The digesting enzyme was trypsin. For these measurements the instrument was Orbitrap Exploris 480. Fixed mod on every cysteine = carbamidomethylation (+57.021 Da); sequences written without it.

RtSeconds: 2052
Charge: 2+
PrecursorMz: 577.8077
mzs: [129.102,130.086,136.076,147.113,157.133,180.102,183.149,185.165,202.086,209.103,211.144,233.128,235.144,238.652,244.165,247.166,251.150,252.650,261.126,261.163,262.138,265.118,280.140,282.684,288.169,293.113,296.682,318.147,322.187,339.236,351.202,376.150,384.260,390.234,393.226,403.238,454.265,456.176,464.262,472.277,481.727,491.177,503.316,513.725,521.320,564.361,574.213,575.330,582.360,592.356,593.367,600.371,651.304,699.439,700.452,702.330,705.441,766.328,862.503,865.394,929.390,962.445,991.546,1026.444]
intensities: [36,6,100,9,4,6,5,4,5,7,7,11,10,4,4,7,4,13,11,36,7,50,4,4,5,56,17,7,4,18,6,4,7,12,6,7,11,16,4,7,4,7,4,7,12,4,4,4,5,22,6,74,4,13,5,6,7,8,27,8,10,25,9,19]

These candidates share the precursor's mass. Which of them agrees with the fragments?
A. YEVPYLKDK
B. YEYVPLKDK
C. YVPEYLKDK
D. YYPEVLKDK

B, peptide YEYVPLKDK. How many b and y ions match? 7 for A, 10 for B, 5 for C and 5 for D.

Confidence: confident, 99%
What each peak is: 129.102 y1-H2O, 130.086 y1-NH3, 136.076 imm. Y, 147.113 y1, 183.149 internal-PL-CO, 211.144 internal-PL, 262.138 y2, 265.118 a2, 293.113 b2, 339.236 internal-PLK, 390.234 y3, 454.265 internal-PLKD, 456.176 b3, 503.316 y4, 582.360 y5-H2O, 600.371 y5, 699.439 y6, 862.503 y7, 991.546 y8